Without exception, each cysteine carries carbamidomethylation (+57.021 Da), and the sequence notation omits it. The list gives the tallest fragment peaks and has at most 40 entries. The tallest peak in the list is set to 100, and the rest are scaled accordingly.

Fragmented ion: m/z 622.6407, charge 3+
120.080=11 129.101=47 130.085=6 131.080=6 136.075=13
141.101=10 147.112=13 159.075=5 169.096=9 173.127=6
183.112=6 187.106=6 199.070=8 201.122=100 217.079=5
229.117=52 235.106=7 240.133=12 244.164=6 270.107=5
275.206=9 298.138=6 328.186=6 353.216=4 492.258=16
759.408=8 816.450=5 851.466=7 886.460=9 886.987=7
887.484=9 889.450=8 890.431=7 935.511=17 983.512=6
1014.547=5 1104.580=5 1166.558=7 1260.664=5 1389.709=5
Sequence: VGDTVEVYIENQEDKK
Match confidence: highly likely
Matched intensity: 24%; Backbone bonds with an ion: 4 of 15; Residues whose order the peaks leave open: V1-V7, Y8-I9, E10-D14
Ion assignments: 147.11 y1; 275.21 y2; 890.43 y7; 1166.56 y9; 130.09 y1-17; 187.11 y3-17^2; 129.10 a2; 328.19 int(VEV); 136.08 Imm-Y

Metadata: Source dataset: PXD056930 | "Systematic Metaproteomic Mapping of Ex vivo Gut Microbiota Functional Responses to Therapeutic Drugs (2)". Conditions of this sample: organism: human gut metagenome; material: feces (ex vivo cultured gut microbiota). Enzyme: trypsin. Mass spectrometer Orbitrap Exploris 480, fragmentation HCD.